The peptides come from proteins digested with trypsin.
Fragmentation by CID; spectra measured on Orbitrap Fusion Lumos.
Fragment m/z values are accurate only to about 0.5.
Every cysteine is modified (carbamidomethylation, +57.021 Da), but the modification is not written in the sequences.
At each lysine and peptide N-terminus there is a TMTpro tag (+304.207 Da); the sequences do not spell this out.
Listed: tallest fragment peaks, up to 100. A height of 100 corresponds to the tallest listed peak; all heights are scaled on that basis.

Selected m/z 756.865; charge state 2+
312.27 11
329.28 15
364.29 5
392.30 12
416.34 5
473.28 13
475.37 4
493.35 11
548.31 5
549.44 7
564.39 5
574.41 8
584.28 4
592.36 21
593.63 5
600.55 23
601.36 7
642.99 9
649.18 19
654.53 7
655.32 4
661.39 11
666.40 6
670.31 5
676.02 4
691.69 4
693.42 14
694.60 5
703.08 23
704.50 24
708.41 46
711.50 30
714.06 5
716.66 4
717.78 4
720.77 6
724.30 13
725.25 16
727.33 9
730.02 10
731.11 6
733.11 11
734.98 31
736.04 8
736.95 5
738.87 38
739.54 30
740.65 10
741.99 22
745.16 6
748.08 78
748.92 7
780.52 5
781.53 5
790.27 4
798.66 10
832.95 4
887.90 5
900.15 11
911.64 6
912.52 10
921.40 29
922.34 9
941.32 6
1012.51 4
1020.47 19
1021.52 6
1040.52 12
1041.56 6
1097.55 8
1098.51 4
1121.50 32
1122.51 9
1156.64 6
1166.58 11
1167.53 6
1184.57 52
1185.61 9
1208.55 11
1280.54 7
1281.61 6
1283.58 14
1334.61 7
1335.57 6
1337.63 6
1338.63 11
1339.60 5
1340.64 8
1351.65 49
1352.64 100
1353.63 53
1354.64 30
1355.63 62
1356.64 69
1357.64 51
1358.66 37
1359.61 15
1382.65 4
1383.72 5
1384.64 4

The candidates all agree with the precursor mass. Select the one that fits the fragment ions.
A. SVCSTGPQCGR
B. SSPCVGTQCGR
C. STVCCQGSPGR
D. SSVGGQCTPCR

C, that is, STVCCQGSPGR. Matched b and y ion counts: 5 for A, 5 for B, 16 for C and 4 for D.

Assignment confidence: 99%
Matched peaks:
* 748.08 = parent-H2O^2
* 1184.57 = b8
* 1121.50 = y10
* 921.40 = y8
* 592.36 = b3
* 1020.47 = y9
* 329.28 = y3
* 473.28 = y5
* 392.30 = b1
* 1040.52 = b6
* 493.35 = b2
* 312.27 = y3-NH3
* 1338.63 = b10
* 1166.58 = b8-H2O
* 912.52 = b5
* 1185.61 = b8+i
* 922.34 = y8+i
* 1122.51 = y10+i
* 574.41 = b3-H2O
* 1097.55 = b7
* 1041.56 = b6+i
* 1021.52 = y9+i
* 1281.61 = b9
* 1339.60 = b10+i
* 416.34 = y4
* 564.39 = a3
* 364.29 = a1
* 584.28 = y6-NH3
* 1012.51 = a6
* 1098.51 = b7+i
* 475.37 = b2-H2O